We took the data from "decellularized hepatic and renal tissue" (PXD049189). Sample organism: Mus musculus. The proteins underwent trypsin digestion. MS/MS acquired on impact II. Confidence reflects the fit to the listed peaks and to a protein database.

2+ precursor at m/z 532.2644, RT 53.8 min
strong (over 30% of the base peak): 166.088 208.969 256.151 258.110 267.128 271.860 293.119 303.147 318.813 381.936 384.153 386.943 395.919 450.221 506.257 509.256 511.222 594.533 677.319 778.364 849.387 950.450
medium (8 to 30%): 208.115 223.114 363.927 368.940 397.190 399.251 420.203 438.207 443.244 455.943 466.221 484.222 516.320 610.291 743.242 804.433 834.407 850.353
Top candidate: LTAEQAHFF
Assignment confidence: 99%
Runners-up: none
Mods: none; Calculated monoisotopic mass: 1062.5134 Da; Precursor error: +0.8 ppm; Matched intensity: 15%; Backbone bonds with an ion: 4 of 8; From protein: Laminin subunit alpha-5 (Lama5, Q61001); Location: 1180-1188; Taxon: Mus musculus; Peptide ends: one end was not made by the enzyme
Peak assignments: y1 166.088, y3 450.221, y6 778.364, y8 950.450